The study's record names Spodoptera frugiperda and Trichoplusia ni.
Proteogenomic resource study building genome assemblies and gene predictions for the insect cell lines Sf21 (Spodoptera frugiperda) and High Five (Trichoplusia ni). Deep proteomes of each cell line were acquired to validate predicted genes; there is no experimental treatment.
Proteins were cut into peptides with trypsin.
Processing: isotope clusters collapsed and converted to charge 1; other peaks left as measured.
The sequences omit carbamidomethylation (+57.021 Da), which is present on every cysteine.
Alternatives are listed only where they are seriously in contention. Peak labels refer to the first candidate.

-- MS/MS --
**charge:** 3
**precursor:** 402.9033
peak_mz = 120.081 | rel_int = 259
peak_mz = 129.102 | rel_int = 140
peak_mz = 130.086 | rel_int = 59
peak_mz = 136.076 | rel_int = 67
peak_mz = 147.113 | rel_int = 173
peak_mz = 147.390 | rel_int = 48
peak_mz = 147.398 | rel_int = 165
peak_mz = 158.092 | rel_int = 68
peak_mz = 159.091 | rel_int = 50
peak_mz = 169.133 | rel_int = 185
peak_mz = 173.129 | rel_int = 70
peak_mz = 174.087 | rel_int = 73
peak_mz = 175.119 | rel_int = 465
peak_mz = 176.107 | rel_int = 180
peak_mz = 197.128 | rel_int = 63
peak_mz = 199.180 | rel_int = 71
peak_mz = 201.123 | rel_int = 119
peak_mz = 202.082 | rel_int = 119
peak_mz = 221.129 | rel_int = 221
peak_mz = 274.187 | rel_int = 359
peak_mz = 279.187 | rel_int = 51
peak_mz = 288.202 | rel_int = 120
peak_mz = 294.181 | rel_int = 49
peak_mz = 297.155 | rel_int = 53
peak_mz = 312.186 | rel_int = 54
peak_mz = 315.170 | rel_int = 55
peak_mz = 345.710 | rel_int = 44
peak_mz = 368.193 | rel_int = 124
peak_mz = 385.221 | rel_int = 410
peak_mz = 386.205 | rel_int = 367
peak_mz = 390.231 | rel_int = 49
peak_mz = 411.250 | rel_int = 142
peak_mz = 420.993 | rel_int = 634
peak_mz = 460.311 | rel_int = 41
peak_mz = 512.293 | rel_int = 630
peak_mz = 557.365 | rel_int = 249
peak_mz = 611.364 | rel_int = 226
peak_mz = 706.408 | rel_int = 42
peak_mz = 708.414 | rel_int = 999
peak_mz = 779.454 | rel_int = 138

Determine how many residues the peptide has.
11 amino acid residues.

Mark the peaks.
ion	m/z
y1-NH3	158.092
int PV-CO	169.133
int SI-CO	173.129
a2	174.087
y1	175.119
int PV	197.128
int SI	201.123
b2	202.082
b3-H2O	297.155
b3	315.170
y6-H2O++	345.710
y7++	390.231
y3	411.250
y4	512.293
y5	611.364
y6	708.414
y7	779.454

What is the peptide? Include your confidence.
NSIIAPVTVHR
Posterior probability: 99%